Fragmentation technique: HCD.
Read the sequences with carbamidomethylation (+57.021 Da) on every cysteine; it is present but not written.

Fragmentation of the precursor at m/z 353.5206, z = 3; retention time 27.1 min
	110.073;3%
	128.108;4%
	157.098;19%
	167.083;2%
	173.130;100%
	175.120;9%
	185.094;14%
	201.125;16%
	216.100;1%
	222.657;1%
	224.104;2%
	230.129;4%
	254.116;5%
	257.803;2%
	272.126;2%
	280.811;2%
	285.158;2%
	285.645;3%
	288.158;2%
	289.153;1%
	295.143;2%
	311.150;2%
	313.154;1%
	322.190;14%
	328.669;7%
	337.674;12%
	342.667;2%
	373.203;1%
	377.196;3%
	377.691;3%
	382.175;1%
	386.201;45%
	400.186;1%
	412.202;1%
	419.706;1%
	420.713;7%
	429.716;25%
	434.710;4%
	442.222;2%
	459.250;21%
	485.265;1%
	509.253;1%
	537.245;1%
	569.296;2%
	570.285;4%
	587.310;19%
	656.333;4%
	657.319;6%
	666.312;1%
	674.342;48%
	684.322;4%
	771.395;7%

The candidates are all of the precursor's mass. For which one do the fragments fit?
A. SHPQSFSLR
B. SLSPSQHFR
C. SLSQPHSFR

Option B.

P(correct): 0.99
Peak assignments: imm. H at 110.073, int(SP-CO) at 157.098, int(SP-H2O) at 167.083, a2 at 173.130, y1 at 175.120, int(SP) at 185.094, b2 at 201.125, int(SQ) at 216.100, y3^2 at 230.129, int(SPS-H2O) at 254.116, y6^3 at 257.803, int(SPS) at 272.126, y4-NH3^2 at 285.645, b3 at 288.158, int(PSQ-H2O) at 295.143, int(PSQ) at 313.154, y2 at 322.190, y5-H2O^2 at 328.669, y5^2 at 337.674, y6-H2O^2 at 377.196, y6-NH3^2 at 377.691, y6^2 at 386.201, int(SPSQ) at 400.186, y7-H2O^2 at 420.713, y7^2 at 429.716, y3-NH3 at 442.222, y3 at 459.250, y4-H2O at 569.296, y4-NH3 at 570.285, y4 at 587.310, y5-H2O at 656.333, y5-NH3 at 657.319, y5 at 674.342, y6 at 771.395